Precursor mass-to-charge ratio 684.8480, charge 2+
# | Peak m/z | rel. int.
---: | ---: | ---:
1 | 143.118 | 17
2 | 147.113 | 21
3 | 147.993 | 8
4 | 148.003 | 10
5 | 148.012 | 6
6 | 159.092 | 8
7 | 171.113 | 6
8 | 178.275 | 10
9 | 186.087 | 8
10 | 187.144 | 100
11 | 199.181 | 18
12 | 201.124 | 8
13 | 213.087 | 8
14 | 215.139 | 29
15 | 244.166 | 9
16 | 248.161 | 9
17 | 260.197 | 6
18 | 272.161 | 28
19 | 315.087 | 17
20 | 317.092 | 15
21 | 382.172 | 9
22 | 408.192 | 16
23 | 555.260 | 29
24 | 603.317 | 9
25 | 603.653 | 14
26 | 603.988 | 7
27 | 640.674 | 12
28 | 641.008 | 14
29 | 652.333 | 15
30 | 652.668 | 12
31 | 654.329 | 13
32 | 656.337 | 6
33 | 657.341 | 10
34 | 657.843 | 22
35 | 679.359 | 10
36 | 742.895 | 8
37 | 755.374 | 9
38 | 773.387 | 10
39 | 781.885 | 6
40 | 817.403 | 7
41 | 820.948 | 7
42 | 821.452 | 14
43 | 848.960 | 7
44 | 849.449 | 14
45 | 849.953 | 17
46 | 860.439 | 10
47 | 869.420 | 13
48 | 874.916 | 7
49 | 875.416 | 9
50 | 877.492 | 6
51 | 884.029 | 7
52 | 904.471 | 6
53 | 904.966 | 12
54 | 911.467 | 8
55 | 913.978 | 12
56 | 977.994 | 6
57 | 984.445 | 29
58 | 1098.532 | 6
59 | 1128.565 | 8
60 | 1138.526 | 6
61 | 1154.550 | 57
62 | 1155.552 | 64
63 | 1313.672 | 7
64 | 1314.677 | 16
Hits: {"TLGLDNTVFC[Carbamidomethyl]TK": "firm, 99%"}
Modified residues: carbamidomethylation on C10
Theoretical neutral mass: 1367.6755 Da
Precursor mass error: +4.3 ppm
Share of listed intensity explained: 46%
Peptide ends: one end was not made by the enzyme
Explained peaks: 147.113 -> y1; 187.144 -> a2; 215.139 -> b2; 244.166 -> a3; 248.161 -> y2; 272.161 -> b3; 408.192 -> y3; 555.260 -> y4; 654.329 -> y5; 755.374 -> y6; 869.420 -> y7; 984.445 -> y8; 1154.550 -> y10; 1155.552 -> y10+i

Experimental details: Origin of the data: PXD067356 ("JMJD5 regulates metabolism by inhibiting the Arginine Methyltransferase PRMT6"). The study covers Homo sapiens and Mus musculus. The sample: genotype: JMJD5 catalytically dead mutant. The proteins underwent trypsin digestion. Spectra were acquired by HCD fragmentation; the instrument was Orbitrap Fusion Lumos.